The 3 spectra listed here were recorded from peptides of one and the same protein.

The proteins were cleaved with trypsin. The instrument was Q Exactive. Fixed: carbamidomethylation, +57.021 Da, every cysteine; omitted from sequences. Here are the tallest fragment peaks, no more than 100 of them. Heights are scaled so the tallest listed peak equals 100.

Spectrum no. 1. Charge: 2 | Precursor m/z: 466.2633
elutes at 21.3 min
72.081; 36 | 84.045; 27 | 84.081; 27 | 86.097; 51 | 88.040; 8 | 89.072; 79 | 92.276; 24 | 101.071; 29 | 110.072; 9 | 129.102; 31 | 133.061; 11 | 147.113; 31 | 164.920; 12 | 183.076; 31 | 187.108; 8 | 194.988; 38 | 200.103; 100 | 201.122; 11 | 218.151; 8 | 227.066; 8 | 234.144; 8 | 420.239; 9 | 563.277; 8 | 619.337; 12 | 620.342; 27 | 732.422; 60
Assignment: AQLAQTTAK
Match probability: 99%
Peak assignments: imm Q-NH3 at 84.045, imm K-NH3 at 84.081, imm L/I at 86.097, imm Q at 101.071, y1-H2O+ at 129.102, y1+ at 147.113, b2-NH3+ at 183.076, b2+ at 200.103, y2-NH3+ at 201.122, y2+ at 218.151, y4+ at 420.239, y6+ at 619.337, y7+ at 732.422

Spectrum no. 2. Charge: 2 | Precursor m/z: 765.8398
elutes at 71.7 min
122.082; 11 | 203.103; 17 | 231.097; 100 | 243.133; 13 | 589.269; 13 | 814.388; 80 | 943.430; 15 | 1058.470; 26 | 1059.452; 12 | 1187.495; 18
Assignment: TEIEDEPQGPMER
Match probability: 99%
Peak assignments: a2+ at 203.103, b2+ at 231.097, int(EI) at 243.133, y5+ at 589.269, y7+ at 814.388, y8+ at 943.430, y9+ at 1058.470, y10+ at 1187.495

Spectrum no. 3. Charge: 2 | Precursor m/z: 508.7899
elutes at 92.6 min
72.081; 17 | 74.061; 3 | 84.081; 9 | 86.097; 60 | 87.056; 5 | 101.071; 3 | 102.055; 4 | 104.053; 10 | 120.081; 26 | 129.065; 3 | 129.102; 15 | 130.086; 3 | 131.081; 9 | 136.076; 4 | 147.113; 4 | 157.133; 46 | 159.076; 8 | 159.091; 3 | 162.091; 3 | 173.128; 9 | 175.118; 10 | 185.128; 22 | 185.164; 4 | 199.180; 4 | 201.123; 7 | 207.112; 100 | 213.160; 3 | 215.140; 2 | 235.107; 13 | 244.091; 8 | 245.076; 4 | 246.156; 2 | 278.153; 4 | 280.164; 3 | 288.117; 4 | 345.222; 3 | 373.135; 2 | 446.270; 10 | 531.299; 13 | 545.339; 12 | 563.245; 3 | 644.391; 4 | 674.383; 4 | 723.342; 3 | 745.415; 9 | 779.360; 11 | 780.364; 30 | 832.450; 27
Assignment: ALSAEVASLR
Match probability: 99%
Peak assignments: imm V at 72.081, imm L/I at 86.097, imm E at 102.055, a2+ at 157.133, y1+ at 175.118, b2+ at 185.128, int(SAE) at 288.117, y4+ at 446.270, y5+ at 545.339, y6+ at 674.383, y7+ at 745.415, y8+ at 832.450

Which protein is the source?
Uncharacterized protein (THAPSDRAFT_2705, B8BV44, Thalassiosira pseudonana).

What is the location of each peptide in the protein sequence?
ALSAEVASLR (312-321), AQLAQTTAK (322-330), TEIEDEPQGPMER (341-353).

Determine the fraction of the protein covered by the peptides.
32/683 residues (5%).